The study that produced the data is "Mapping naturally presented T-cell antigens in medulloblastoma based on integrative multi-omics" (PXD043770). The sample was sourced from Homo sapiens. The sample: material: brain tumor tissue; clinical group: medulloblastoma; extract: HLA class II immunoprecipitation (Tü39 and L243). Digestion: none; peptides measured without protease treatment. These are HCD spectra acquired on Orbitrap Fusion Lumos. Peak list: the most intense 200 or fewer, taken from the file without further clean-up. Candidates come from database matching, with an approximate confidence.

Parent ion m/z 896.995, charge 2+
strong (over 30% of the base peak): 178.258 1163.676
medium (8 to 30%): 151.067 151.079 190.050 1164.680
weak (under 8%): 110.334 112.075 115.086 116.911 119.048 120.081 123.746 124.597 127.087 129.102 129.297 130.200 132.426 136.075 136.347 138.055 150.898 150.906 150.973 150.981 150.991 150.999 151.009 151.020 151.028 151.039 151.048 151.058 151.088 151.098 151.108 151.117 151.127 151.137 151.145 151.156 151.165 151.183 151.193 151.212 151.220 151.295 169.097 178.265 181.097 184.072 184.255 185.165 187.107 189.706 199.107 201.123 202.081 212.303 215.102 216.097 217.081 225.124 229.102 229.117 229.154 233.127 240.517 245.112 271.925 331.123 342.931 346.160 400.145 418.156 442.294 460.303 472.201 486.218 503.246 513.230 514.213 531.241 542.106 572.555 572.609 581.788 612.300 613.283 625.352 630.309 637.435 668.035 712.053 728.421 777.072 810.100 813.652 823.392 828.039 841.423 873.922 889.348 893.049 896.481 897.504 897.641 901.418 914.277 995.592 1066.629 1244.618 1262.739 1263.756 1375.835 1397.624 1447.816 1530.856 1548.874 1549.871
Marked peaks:
b2-H2O 184.072
b2 202.081
y2 245.112
int(NTD) 331.123
y3 346.160
b4-H2O 400.145
b4 418.156
a5 503.246
b5-H2O 513.230
b5-NH3 514.213
b5 531.241
b6-H2O 612.300
b6-NH3 613.283
b6 630.309
y6 728.421
y9 995.592
y10 1066.629
y11 1163.676
y11 isotope 1164.680
y12 1262.739
y13 1375.835
b14 1447.816
b15-H2O 1530.856
b15 1548.874
b15 isotope 1549.871
Peptide call: SNTDLVPAPAVRILTPE, very high, 99%
Molecular formula: C79H133N21O26 | Calculated mass: 1791.9731 Da | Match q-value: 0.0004 | Protein match: Growth/differentiation factor 15 (GDF15, Q99988)